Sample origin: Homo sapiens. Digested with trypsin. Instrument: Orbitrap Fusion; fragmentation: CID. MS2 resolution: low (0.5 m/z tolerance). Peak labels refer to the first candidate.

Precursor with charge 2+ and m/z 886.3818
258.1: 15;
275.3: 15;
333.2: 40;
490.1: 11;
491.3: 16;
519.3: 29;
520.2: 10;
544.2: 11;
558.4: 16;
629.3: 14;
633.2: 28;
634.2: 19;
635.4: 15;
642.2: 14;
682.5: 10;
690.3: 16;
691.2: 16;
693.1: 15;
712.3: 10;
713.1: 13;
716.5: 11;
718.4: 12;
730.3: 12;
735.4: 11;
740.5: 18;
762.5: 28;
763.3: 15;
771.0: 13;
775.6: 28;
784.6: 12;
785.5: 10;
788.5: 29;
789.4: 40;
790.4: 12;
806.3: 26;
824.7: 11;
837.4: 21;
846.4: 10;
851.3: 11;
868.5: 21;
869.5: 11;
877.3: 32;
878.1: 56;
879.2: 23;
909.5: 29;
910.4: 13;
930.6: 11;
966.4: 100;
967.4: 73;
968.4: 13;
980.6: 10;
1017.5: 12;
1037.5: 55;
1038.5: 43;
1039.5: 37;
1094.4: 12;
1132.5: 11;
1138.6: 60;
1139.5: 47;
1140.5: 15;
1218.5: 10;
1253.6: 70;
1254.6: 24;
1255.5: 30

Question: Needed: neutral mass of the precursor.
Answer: 1770.749 Da, i.e. (m/z − 1.00728) × 2.

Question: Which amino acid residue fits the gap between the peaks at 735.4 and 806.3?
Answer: With a residue mass of 71.0, alanine (A) matches the gap of 70.9.

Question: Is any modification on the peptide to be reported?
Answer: No, none to report.

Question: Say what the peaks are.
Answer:
- y8, 966.4
- y8 13C, 967.4
- y11, 1253.6
- y10, 1138.6
- y9, 1037.5
- y9 13C, 1038.5
- b3, 333.2
- b7-NH3, 789.4
- prec-H2O 2+, 877.3
- y7, 909.5
- y4 or b4, 519.3
- y5, 633.2
- y6, 762.5
- b7, 806.3
- y11 13C, 1254.6
- a4, 491.3
- y6 13C, 763.3
- y2, 275.3
- y2-NH3, 258.1
- y7 13C, 910.4
- y13 2+, 784.6
- b6-NH3, 718.4
- b7-NH3 13C, 790.4
- b6, 735.4
- b8-NH3, 846.4

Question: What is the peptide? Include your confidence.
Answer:
1. FGQWDTAGFENEDQK (near certain)

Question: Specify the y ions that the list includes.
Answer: y2, y5, y6, y7, y8, y9, y10, y11 and y13.

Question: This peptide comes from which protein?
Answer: Lysine-rich nucleolar protein 1 (KNOP1, Q1ED39), residues 359 to 373.